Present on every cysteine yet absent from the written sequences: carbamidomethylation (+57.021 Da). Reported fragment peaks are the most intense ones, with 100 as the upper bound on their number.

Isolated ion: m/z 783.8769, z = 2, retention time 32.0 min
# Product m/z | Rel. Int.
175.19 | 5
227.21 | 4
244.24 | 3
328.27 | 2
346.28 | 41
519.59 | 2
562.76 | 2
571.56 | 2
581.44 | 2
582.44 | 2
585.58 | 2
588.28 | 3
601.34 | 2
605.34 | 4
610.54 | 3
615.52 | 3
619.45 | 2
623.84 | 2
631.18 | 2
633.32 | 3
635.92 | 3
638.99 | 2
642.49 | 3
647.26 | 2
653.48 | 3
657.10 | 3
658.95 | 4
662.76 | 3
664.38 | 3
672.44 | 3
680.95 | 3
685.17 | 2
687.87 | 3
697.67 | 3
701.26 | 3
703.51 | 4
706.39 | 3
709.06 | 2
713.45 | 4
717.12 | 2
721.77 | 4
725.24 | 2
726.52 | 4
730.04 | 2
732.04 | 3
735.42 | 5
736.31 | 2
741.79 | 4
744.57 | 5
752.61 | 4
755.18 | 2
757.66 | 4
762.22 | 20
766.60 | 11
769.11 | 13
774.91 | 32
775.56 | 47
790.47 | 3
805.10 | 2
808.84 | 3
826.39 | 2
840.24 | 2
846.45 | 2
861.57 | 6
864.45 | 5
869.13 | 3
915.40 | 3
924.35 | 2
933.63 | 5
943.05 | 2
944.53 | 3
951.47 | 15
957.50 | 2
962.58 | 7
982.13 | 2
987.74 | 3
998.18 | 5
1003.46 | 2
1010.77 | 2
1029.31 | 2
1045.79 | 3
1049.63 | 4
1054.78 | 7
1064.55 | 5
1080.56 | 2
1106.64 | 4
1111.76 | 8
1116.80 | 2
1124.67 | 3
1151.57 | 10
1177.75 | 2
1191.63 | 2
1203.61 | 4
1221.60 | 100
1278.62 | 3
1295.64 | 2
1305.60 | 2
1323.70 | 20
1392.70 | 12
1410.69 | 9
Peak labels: y1 = 175.19; b2-NH3 = 227.21; b2 = 244.24; y3 = 346.28; y6 = 605.34; b7 = 703.51; y7 = 706.39; parent-H2O++ = 774.91; b8 = 790.47; y9-H2O = 846.45; b9 = 861.57; y9 = 864.45; b10-H2O = 944.53; y10 = 951.47; b10 = 962.58; b11 = 1049.63; y11 = 1064.55; b12 = 1106.64; y12 = 1151.57; b13-H2O = 1203.61; b13 = 1221.60; b14 = 1278.62; y14 = 1323.70; b15 = 1392.70
Proposed peptide: SRTASLSSATSGDGNR
Certainty: 99%
Monoisotopic mass: 1565.7394 Da
Mass error: -0.1 ppm
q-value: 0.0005
Observed mass: 1565.739 Da
Order not shown by the fragments: S1-R2, T3-A4

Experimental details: The biological source of the sample is Pogona vitticeps. Digestion protease: trypsin. Mass spectrometer: Orbitrap Fusion Lumos. Fragment m/z values are accurate only to about 0.5.